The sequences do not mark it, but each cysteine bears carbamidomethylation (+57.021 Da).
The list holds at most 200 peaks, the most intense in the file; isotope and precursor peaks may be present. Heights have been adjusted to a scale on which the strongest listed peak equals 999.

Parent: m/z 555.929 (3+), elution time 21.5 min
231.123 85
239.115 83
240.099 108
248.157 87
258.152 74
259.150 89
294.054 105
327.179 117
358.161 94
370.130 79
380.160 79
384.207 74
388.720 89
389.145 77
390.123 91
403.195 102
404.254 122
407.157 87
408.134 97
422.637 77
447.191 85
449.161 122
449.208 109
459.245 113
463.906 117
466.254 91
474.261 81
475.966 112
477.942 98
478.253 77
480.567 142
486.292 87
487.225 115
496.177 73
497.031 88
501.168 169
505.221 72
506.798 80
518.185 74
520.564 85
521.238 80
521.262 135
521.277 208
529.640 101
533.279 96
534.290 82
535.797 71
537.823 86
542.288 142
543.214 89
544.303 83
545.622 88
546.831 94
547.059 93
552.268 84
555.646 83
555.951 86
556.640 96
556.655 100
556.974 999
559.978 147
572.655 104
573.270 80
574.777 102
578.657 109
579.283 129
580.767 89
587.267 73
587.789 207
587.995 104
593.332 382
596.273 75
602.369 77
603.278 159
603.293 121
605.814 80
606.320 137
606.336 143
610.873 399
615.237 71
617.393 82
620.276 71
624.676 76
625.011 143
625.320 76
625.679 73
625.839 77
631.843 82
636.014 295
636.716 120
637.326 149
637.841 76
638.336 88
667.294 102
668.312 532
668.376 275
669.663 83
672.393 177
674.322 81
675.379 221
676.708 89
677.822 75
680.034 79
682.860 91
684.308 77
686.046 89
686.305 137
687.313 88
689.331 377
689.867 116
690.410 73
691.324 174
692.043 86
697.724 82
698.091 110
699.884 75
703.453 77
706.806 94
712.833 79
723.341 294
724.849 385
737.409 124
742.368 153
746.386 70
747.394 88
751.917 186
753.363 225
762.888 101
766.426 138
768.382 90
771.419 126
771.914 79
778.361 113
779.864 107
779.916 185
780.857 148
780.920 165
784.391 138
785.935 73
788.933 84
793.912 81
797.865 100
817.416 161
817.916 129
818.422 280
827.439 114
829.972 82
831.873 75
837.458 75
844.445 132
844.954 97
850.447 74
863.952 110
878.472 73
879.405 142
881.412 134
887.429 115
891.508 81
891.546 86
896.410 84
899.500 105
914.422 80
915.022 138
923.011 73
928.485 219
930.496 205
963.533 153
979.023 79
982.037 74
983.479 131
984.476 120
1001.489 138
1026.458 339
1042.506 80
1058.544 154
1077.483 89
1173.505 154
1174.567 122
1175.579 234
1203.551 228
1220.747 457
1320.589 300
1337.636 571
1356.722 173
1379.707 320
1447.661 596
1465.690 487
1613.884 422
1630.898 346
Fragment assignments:
- y4, 552.268
- y5, 689.331
- y6, 817.416
- y7, 930.496
- y9, 1174.567
- y9 2+, 587.789
- y10, 1337.636
- y11, 1465.690
- y12 2+, 797.865
- y8-NH3, 1042.506
- y8-H2O 2+, 521.277
- y9-NH3 2+, 579.283
- y10-NH3, 1320.589
- y11-H2O, 1447.661
- y11-NH3 2+, 724.849
- int DEL, 358.161
- int QYD, 407.157
- int HEFE, 543.214
Putative IDs:
  AEQYDELKHEFEK: very strong
Mods: none | Elemental formula: C74H108N18O26 | Calculated monoisotopic mass: 1664.7682 Da | Intensity explained: 16% | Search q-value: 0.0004 | From protein: DNA-directed RNA polymerase subunit beta (rpoB, P0A8V4) | Position in protein: 1015-1027 | Cleavage: one end was not made by the enzyme | Order not fixed by the main ion series: D5-E6, E10-K13

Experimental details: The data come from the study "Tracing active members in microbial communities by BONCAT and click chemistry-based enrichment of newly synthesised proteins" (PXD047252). Species in the dataset: Saccharomyces cerevisiae and Escherichia coli str. K-12 substr. W3110. Sample conditions: extract: newly synthesised protein eluate (amino acid-blocked streptavidin beads). Digestion: trypsin. Source instrument: Bruker Daltonics timsTOF series.